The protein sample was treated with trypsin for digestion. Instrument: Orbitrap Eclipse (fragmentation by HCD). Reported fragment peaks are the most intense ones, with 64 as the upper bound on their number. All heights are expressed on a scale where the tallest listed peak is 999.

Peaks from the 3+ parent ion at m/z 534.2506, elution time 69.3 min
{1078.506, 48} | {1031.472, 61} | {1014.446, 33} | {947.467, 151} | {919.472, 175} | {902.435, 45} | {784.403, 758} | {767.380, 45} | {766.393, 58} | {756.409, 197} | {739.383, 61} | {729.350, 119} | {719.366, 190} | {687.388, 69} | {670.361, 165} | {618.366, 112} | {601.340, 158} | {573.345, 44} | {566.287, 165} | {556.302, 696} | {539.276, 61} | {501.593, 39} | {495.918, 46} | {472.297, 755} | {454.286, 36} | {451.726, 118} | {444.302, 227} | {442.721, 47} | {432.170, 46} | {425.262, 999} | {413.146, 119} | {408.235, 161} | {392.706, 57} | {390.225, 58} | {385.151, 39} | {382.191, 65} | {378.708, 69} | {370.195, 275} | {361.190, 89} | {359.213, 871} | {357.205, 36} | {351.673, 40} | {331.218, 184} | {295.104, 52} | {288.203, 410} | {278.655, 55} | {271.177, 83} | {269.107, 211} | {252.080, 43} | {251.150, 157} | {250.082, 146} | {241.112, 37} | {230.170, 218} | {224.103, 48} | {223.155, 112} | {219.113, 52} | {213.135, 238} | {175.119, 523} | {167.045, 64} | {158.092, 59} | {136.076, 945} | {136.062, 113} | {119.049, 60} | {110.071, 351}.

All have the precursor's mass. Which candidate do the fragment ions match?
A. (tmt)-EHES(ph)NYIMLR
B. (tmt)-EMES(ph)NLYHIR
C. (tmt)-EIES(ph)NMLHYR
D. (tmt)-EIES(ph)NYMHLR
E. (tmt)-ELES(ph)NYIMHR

Best fit: D
b and y ions that find a matching peak: 3 for A, 6 for B, 5 for C, 10 for D and 7 for E.

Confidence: almost certain, 99%
Fragment ions: 175.119 [y1]; 288.203 [y2]; 425.262 [y3]; 213.135 [y3++]; 556.302 [y4]; 278.655 [y4++]; 719.366 [y5]; 359.213 [b1]; 472.297 [b2]; 601.340 [b3]; 158.092 [y1-NH3]; 271.177 [y2-NH3]; 408.235 [y3-NH3]; 539.276 [y4-NH3]; 351.673 [y5-NH3++]; 902.435 [y7-H3PO4]; 1031.472 [y8-H3PO4]; 454.286 [b2-H2O]; 670.361 [b4-H3PO4]; 784.403 [b5-H3PO4]; 947.467 [b6-H3PO4]; 1078.506 [b7-H3PO4]; 331.218 [a1]; 444.302 [a2]; 573.345 [a3]; 501.593 [parent-H3PO4+++]; 223.155 [internal-HL-CO]; 241.112 [internal-MH-CO]; 251.150 [internal-HL]; 269.107 [internal-MH]; 382.191 [internal-MHL]; 432.170 [internal-YMH]; 110.071 [imm H]; 136.076 [imm Y]; 230.170 [whole tag]